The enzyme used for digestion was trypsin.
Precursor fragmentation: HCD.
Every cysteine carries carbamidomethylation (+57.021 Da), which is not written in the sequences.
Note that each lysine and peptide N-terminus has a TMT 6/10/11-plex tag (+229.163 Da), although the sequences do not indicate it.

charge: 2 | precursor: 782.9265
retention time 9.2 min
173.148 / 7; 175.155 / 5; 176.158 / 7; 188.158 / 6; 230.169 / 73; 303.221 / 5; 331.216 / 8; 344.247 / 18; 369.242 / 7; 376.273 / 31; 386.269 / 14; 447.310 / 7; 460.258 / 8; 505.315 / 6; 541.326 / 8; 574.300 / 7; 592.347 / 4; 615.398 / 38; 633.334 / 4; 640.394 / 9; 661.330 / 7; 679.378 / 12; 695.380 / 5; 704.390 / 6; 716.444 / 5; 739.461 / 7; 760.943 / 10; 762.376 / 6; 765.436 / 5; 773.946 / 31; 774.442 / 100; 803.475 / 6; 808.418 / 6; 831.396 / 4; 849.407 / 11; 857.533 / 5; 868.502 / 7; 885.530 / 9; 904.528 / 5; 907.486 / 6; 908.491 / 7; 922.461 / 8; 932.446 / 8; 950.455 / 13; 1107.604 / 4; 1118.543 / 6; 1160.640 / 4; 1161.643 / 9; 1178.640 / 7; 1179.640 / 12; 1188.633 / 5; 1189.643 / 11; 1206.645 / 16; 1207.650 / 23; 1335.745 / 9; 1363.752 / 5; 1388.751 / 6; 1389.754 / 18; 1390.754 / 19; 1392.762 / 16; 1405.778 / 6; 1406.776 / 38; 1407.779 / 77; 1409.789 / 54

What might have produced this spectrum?
TENSTSTPAAK
Certainty: 99%

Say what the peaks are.
376.273: y1 +K, 447.310: y2 +A, 615.398: y4 +PA, 716.444: y5 +T, 803.475: y6 +S, 904.528: y7 +T, 331.216: b1 +T, 460.258: b2 +E, 574.300: b3 +N, 661.330: b4 +S, 762.376: b5 +T, 849.407: b6 +S, 950.455: b7 +T, 1118.543: b9 +PA, 831.396: b6-H2O, 932.446: b7-H2O, 303.221: a1, 633.334: a4, 922.461: a7, 230.169: whole tag